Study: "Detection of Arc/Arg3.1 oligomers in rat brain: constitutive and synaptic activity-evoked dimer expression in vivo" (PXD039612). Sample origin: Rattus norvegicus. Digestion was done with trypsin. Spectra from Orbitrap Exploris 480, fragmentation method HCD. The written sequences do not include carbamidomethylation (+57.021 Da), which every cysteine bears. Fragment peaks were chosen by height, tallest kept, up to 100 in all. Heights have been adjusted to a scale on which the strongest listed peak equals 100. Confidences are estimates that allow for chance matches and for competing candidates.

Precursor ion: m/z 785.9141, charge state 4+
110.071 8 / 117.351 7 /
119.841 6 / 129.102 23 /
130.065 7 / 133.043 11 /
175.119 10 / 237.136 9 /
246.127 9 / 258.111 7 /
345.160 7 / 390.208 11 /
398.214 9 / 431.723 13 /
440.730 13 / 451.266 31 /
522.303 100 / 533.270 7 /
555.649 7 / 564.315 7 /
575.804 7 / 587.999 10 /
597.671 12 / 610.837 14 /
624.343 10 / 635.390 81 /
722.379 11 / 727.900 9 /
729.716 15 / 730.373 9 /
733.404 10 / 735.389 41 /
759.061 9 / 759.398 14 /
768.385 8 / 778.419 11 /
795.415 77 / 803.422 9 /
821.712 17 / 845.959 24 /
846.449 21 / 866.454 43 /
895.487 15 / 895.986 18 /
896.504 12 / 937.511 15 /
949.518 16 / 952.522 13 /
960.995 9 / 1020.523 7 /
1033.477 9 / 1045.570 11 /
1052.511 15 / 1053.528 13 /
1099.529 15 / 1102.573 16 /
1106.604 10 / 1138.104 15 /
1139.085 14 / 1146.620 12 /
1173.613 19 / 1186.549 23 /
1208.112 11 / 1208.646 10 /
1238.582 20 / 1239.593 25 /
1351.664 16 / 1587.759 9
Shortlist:
- N(+0.98)SKPIHTTILNPHVHVIGEDAACIAYIR	fair, 80%
- NSKPIHTTILN(+0.98)PHVHVIGEDAACIAYIR	speculative, 10%
Neutral mass: 3139.627 Da
Assignments for the leading candidate: 110.071 H immonium, 133.043 C(cam) immonium, 175.119 y1, 237.136 int HV, 258.111 int DAA, 345.160 int ACI, 390.208 b7 2+, 398.214 y6 2+, 431.723 b8-H2O 2+, 440.730 b8 2+, 451.266 y3, 522.303 y4, 564.315 b15 3+, 610.837 b11 2+, 635.390 y5, 727.900 b13 2+, 735.389 b20 3+, 759.061 b21 3+, 759.398 b21 3+ 13C, 795.415 y6, 845.959 b15 2+, 866.454 y7, 895.487 b16 2+, 895.986 b16 2+ 13C, 937.511 y25 3+, 960.995 y17 2+, 1052.511 y9, 1102.573 b20 2+, 1106.604 b10, 1138.104 b21 2+, 1173.613 b22 2+, 1238.582 y11, 1239.593 y11 13C, 1351.664 y12